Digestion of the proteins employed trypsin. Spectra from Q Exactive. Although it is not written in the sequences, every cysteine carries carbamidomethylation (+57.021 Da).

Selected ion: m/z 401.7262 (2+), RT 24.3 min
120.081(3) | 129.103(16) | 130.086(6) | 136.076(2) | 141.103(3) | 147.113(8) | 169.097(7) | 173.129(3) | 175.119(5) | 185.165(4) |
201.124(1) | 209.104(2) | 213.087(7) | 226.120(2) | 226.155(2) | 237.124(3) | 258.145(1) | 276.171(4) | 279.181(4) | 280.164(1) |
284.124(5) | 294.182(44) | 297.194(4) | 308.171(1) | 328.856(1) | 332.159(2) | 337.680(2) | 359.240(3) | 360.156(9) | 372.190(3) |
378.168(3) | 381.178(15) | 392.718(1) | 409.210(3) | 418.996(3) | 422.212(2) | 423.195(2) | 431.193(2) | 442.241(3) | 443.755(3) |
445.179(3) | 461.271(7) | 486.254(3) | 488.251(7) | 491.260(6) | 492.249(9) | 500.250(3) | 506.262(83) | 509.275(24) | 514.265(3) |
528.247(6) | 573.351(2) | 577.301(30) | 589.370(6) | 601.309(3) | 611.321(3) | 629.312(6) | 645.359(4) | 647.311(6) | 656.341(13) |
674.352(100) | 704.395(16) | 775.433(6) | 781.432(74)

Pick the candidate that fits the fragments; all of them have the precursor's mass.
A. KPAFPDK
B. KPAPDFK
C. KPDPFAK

It's B: KPAPDFK.

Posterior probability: 0.99
Ion assignments: {"y6": 674.352, "y4": 506.262, "y2": 294.182, "y5": 577.301, "b5": 509.275, "y1-H2O": 129.103, "internal PAPD": 381.178, "b6": 656.341, "internal PDF": 360.156, "b5-NH3": 492.249, "y1": 147.113, "y4-H2O": 488.251, "internal PD": 213.087, "internal PA": 169.097, "b5-H2O": 491.260, "y1-NH3": 130.086, "internal PAPDF": 528.247, "internal APD": 284.124, "b3": 297.194, "b3-H2O": 279.181, "y2-H2O": 276.171, "internal PA-CO": 141.103, "y3": 409.210, "immonium F": 120.081, "b2": 226.155, "y6 2+": 337.680, "internal APDF": 431.193, "p-H2O 2+": 392.718, "b3-NH3": 280.164}